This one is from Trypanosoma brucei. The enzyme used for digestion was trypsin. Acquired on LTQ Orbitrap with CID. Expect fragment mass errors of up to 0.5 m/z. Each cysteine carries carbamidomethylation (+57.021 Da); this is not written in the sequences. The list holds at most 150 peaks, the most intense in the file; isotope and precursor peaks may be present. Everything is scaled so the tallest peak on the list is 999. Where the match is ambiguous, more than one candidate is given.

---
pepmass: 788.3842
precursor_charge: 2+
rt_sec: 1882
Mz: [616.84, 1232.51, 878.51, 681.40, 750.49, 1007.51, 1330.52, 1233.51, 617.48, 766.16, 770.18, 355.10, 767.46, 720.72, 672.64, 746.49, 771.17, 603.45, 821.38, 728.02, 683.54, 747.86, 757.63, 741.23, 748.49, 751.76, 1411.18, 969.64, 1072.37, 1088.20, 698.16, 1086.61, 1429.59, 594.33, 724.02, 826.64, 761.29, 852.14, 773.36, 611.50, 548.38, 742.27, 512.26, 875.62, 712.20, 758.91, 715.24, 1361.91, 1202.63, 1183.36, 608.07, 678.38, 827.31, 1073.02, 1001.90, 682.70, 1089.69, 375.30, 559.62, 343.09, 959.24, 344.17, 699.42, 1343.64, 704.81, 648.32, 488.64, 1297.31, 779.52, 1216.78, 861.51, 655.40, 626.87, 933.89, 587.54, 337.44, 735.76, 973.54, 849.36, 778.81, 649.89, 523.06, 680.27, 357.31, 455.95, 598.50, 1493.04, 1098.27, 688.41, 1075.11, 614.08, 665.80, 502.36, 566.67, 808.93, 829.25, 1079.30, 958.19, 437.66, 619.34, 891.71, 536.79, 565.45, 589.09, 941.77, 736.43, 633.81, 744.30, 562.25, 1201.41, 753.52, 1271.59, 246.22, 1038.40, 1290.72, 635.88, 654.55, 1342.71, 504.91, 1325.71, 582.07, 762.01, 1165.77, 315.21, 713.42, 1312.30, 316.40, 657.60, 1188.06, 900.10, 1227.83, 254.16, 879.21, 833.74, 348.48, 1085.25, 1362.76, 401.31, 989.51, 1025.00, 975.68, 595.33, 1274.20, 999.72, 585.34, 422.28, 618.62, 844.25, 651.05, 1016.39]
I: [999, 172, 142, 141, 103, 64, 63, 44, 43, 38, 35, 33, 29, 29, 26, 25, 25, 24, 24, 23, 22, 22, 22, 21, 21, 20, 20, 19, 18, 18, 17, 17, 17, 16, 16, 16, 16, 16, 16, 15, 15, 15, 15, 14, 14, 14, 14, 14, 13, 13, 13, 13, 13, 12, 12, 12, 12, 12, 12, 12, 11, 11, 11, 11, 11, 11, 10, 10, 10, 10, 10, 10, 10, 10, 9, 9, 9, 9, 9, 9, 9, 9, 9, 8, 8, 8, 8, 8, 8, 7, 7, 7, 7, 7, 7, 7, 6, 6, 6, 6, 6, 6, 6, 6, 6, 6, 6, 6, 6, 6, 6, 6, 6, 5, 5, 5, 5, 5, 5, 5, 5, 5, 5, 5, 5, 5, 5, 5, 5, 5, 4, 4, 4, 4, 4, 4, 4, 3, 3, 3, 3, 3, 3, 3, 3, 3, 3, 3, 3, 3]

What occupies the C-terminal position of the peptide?
That is lysine (K).

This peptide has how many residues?
14 residues long.

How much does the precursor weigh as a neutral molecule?
1574.754 Da, which is the difference m/z − 1.00728 multiplied by 2.

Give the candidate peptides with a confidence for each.
DVEPQEGAFDLEVK
Conf.: very strong, 99%
Also possible: -

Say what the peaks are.
- 603.45: y5
- 750.49: y6
- 821.38: y7
- 878.51: y8
- 1007.51: y9
- 1232.51: y11
- 616.84: y11++
- 1330.52: b12
- 681.40: b6-NH3 or y12++
- 1233.51: y11 13C

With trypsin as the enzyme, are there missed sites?
Zero.

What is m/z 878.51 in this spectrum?
mz=878.51; ion=y8; description=the last 8 residues (GAFDLEVK), charge 1+

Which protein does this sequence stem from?
Trans sialidase, putative (Tb05.29K2.440, Q57VW9), residues 175 to 188.

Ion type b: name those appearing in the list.
b12.